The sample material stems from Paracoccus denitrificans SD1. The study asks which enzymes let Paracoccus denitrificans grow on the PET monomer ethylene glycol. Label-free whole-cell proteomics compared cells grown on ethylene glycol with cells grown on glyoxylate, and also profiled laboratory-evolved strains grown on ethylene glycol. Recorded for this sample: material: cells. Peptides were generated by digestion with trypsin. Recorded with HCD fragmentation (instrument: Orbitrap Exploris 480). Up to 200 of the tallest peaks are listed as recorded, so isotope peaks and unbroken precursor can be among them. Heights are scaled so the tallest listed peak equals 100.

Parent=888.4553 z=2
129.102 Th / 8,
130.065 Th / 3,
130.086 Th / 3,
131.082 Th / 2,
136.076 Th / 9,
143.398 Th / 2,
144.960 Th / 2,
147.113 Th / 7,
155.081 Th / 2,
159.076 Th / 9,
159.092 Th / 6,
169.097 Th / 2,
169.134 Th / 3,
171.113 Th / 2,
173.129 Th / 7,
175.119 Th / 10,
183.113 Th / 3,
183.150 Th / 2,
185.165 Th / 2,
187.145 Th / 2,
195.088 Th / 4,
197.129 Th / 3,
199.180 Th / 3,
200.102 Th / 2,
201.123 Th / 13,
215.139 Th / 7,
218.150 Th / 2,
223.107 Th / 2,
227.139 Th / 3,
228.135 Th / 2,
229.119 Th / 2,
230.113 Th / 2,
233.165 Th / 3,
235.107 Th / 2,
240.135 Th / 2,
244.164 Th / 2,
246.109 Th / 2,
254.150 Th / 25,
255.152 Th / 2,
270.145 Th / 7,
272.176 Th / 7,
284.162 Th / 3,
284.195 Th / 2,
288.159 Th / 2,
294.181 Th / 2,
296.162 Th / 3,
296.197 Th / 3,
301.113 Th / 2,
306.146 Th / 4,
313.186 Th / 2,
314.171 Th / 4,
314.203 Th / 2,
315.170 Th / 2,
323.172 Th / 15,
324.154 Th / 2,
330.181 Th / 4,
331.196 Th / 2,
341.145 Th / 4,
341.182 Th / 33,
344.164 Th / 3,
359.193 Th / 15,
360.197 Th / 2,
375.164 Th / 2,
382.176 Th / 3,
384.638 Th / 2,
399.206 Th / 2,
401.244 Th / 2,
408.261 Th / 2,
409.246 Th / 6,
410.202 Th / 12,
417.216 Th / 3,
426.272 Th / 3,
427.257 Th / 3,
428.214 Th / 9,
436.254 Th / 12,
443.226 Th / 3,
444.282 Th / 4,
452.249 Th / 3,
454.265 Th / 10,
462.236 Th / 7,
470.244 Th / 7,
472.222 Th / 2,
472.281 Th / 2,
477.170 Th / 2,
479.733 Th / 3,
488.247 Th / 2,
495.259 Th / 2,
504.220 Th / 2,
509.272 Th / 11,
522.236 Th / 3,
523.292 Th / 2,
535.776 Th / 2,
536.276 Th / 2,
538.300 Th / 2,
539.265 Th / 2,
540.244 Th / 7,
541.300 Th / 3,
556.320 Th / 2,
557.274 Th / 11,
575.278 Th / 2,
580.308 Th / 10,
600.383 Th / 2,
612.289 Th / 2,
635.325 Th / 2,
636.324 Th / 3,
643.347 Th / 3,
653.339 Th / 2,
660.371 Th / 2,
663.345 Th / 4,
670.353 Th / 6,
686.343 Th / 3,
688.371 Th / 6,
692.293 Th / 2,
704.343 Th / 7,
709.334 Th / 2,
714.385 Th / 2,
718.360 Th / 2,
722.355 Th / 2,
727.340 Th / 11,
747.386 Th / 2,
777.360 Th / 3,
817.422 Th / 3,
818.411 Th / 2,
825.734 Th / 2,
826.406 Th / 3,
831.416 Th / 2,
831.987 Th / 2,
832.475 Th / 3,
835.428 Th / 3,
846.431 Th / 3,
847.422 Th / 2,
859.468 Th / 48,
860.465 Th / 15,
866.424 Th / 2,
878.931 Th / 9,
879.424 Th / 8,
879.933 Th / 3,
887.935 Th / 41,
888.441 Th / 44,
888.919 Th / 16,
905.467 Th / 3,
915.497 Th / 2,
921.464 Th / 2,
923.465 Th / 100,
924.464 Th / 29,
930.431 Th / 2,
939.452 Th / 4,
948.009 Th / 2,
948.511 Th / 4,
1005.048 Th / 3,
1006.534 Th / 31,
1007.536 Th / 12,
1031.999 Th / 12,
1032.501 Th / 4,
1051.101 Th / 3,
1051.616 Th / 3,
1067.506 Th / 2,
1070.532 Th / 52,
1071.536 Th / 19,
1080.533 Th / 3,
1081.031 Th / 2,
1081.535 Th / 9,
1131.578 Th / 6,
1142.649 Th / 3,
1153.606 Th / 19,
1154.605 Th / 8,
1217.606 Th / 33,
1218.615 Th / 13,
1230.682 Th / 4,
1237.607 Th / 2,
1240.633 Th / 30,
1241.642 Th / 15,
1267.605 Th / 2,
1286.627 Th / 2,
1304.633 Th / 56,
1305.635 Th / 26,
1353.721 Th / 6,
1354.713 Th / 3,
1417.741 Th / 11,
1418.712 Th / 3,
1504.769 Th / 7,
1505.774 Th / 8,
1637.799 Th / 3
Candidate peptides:
  GTLSLSFFPVM(ox)AGSAFK - 99%
Modifications: oxidation on M11
Formula: C83H126N18O23S
Theoretical neutral mass: 1774.8964 Da
Matched intensity: 59%
Bonds covered: 13 of 16
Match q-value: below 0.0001
Protein: Elongation factor G (fusA, A1B023)
Residues: 261-277
Organism: Paracoccus denitrificans
Fragment ions: 923.47 is y9, 1304.63 is y12, 1070.53 is y10, 859.47 is y9-CH4SO, 341.18 is b4-H2O, 1217.61 is y11, 1006.53 is y10-CH4SO, 1240.63 is y12-CH4SO, 924.46 is y9+i, 1305.64 is y12+i, 254.15 is b3-H2O, 1071.54 is y10+i, 1153.61 is y11-CH4SO, 359.19 is b4, 860.47 is y9-CH4SO+i, 1241.64 is y12-CH4SO+i, 1218.62 is y11+i, 201.12 is internal-LS, 1007.54 is y10-CH4SO+i, 509.27 is y5, 727.34 is y7, 580.31 is y6, 454.27 is b5-H2O, 159.08 is b2, 129.10 is y1-H2O, 1154.61 is y11-CH4SO+i, 173.13 is internal-LS-CO, 462.24 is y9²⁺, 147.11 is y1, 215.14 is internal-TL, 1353.72 is y13-CH4SO, 688.37 is b7-H2O, 663.35 is y7-CH4SO, 444.28 is a5, 306.15 is internal-SAF, 1354.71 is y13-CH4SO+i, 541.30 is b6-H2O, 835.43 is b8-H2O, 344.16 is internal-PVM(ox), 169.13 is internal-PV-CO, 130.09 is y1-NH3, 452.25 is y4, 197.13 is internal-PV, 183.11 is internal-LS-H2O, 382.18 is internal-SFF, 826.41 is y8, 294.18 is y2, 360.20 is b4+i, 1286.63 is y12-H2O, 535.78 is y10²⁺, 536.28 is y10²⁺+i, 255.15 is b3-H2O+i, 235.11 is internal-SF, 131.08 is a2, 709.33 is y7-H2O, 472.28 is b5, 331.20 is a4, 472.22 is internal-PVM(ox)AG, 187.15 is internal-TL-CO, 495.26 is internal-LSFF, 244.16 is a3